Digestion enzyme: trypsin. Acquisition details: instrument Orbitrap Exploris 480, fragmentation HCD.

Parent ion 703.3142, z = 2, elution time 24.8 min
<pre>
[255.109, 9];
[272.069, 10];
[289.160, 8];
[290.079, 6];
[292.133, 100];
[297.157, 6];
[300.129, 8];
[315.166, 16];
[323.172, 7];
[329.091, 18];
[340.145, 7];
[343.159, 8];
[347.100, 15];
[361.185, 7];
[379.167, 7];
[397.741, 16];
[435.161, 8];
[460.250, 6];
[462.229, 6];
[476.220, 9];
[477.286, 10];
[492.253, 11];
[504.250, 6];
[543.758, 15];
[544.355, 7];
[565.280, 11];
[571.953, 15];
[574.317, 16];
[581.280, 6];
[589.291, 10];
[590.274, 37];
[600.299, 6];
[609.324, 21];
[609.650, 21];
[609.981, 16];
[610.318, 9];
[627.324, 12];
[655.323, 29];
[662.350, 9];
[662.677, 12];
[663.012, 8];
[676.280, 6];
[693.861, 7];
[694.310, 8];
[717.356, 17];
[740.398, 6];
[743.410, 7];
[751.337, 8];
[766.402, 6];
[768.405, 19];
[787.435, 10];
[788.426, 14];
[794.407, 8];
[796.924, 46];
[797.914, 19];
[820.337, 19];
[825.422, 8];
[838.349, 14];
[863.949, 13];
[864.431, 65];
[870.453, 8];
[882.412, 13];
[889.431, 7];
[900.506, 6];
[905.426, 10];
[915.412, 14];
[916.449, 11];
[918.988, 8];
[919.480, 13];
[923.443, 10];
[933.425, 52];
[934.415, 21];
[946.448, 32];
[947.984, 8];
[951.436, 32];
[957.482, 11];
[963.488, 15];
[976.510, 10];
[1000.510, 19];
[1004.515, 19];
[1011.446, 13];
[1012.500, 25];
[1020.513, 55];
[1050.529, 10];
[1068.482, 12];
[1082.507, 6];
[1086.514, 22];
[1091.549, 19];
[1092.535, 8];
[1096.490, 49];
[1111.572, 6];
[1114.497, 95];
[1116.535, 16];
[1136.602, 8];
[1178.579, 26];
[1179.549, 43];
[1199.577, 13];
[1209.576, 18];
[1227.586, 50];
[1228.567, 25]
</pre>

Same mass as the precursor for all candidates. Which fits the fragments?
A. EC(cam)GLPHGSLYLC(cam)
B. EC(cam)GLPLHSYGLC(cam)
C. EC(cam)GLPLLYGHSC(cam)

It is A, EC(cam)GLPHGSLYLC(cam). Count the b and y ions that match: 12 for A, 7 for B and 5 for C.

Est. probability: 0.99
Matched peaks: 272.069 [b(2)-H2O], 290.079 [b(2)], 292.133 [y(2)], 329.091 [b(3)-H2O], 347.100 [b(3)], 476.220 [b(9)²⁺], 492.253 [int. PHGSL], 655.323 [y(5)], 676.280 [b(6)-H2O], 694.310 [b(6)], 820.337 [b(8)-H2O], 838.349 [b(8)], 923.443 [a(9)], 933.425 [b(9)-H2O], 946.448 [y(8)], 951.436 [b(9)], 1096.490 [b(10)-H2O], 1114.497 [b(10)], 1116.535 [y(10)], 1209.576 [b(11)-H2O], 1227.586 [b(11)]